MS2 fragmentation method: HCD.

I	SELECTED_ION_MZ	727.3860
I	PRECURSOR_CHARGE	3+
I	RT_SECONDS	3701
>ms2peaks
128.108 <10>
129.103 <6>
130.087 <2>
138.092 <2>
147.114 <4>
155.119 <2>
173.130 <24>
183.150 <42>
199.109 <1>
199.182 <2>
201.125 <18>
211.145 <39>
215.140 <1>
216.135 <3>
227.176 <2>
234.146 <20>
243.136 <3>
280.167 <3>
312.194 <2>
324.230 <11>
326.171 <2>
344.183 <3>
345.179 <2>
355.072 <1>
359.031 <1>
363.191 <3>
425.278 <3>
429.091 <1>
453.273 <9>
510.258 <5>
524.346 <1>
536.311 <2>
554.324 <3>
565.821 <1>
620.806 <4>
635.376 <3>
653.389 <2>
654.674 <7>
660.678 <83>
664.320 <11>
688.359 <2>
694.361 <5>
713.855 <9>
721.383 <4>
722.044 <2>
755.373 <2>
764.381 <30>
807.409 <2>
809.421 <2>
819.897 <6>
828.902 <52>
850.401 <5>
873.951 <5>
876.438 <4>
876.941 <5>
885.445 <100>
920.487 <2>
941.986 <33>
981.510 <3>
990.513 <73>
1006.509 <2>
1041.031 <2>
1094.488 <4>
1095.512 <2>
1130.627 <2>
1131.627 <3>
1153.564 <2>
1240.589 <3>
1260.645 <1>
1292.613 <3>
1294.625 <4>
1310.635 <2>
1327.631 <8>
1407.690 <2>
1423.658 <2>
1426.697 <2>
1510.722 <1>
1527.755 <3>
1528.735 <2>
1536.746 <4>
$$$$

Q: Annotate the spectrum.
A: 129.103 = y1-H2O, 130.087 = y1-NH3, 147.114 = y1, 173.130 = a2, 183.150 = int. PL-CO, 199.109 = int. TP, 199.182 = int. LL-CO, 201.125 = b2, 211.145 = int. PL, 215.140 = int. LE-CO, 216.135 = y2-H2O, 227.176 = int. LL, 234.146 = y2, 243.136 = int. LE, 280.167 = b3-H2O, 312.194 = int. TPL, 324.230 = int. PLL, 326.171 = int. LET-H2O, 344.183 = int. LET, 345.179 = y3-H2O, 363.191 = y3, 425.278 = int. TPLL, 453.273 = int. PLLE, 510.258 = y4, 524.346 = b5, 554.324 = int. PLLET, 620.806 = y10++, 635.376 = b6-H2O, 653.389 = b6, 660.678 = y17+++, 664.320 = y11++, 694.361 = y18+++, 713.855 = y12++, 721.383 = precursor-H2O+++, 755.373 = y13-H2O++, 764.381 = y13++, 819.897 = y14-H2O++, 828.902 = y14++, 850.401 = y7, 876.438 = y15-H2O++, 876.941 = y15-NH3++, 885.445 = y15++, 941.986 = y16++, 981.510 = y17-H2O++, 990.513 = y17++, 1006.509 = y8, 1041.031 = y18++, 1153.564 = y9, 1240.589 = y10, 1327.631 = y11, 1426.697 = y12, 1510.722 = y13-NH3, 1527.755 = y13

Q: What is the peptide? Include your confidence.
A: VTPLLETVSSFRPNEFESK
Match confidence: 99%
Could also be: none found